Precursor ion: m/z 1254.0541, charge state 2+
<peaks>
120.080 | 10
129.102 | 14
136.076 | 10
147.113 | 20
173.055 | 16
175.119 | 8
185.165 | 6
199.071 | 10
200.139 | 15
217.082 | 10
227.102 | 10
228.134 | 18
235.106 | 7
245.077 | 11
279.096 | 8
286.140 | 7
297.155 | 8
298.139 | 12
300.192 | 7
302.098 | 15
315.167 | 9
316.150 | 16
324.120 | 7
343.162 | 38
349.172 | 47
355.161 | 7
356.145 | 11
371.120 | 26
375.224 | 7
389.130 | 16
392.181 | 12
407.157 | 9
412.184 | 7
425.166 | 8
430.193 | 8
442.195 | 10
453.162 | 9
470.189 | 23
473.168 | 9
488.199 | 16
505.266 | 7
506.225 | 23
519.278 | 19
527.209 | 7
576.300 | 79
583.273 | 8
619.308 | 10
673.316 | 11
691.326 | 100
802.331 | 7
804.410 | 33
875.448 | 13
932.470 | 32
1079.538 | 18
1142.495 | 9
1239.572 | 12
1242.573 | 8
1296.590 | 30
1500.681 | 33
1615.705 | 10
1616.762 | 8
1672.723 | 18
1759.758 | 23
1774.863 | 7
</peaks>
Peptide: GDESVLFSGDGFGC[+57.0215]FGALN[+0.9840]GGISDK
Reliability: firm, 99%
Modifications: carbamidomethylation on C14 and deamidation on N19
Mass error: -0.9 ppm
Intensity explained: 76%
Cleavages seen: 19 of 24
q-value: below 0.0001
Neutral mass: 2506.094 Da
Order taken from the database: G1-D2, L6-F7, G11-F12, G21-I22, S23-D24
Peak assignments: 120.080 imm F | 129.102 y1-H2O | 147.113 y1 | 173.055 b2 | 199.071 internal-ES-H2O | 217.082 internal-ES | 228.134 internal-GGI | 235.106 internal-FS | 245.077 internal-DE | 286.140 internal-LN[+0.9840]G | 298.139 internal-ESV-H2O | 300.192 internal-SVL | 302.098 b3 | 315.167 internal-GGIS | 316.150 internal-ESV | 343.162 internal-LN[+0.9840]GG | 349.172 y3 | 371.120 b4-H2O | 389.130 b4 | 407.157 internal-FSGD | 470.189 b5-H2O | 488.199 b5 | 519.278 y5 | 576.300 y6 | 583.273 b6-H2O | 673.316 y7-H2O | 691.326 y7 | 804.410 y8 | 875.448 y9 | 932.470 y10 | 1079.538 y11 | 1239.572 y12 | 1296.590 y13 | 1500.681 y15 | 1615.705 y16 | 1672.723 y17 | 1759.758 y18

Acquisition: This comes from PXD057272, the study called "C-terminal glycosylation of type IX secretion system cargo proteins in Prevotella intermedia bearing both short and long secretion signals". The sample material stems from Prevotella intermedia ATCC 25611 = DSM 20706. Conditions of this sample: strain: ATCC 25611; medium: brain-heart infusion and tryptic soy broth with hemin, vitamin K and cysteine; time: 24 h growth. Enzyme: trypsin. The instrument in this experiment was Orbitrap Fusion Lumos.